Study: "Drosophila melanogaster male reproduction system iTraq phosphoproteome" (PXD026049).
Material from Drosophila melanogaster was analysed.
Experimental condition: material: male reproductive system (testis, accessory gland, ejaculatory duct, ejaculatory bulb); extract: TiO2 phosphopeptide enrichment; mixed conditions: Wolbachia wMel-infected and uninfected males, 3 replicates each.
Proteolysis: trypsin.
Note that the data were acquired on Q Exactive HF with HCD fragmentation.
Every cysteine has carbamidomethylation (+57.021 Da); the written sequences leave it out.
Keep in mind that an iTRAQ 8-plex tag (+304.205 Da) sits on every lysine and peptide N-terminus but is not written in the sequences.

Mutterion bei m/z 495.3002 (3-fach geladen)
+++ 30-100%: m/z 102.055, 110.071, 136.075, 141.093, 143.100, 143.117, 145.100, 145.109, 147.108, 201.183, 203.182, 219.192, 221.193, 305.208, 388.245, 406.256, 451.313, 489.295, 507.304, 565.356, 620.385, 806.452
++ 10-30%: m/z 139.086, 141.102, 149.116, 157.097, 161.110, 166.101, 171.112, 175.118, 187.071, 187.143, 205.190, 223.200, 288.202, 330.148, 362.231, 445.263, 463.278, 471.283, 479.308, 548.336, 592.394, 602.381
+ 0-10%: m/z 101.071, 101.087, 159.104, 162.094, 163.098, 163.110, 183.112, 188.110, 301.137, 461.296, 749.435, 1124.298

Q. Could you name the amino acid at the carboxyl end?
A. Lysine, written K.

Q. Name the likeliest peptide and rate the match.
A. TTIEGLNK, probability 0.99

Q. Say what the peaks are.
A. 451.313 y1; 102.055 immonium E; 507.304 b2; 565.356 y2; 489.295 y6 2+; 305.208 cleaved tag; 806.452 b5; 620.385 b3; 406.256 b1; 548.336 y2-NH3; 479.308 a2; 592.394 a3; 602.381 b3-H2O; 749.435 b4

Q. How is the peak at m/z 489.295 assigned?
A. The signal at m/z 489.295 corresponds to y6 2+, namely the last 6 residues (IEGLNK), charge 2+.

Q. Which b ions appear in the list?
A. b1, b2, b3, b4 and b5.

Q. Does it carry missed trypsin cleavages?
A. Zero missed sites.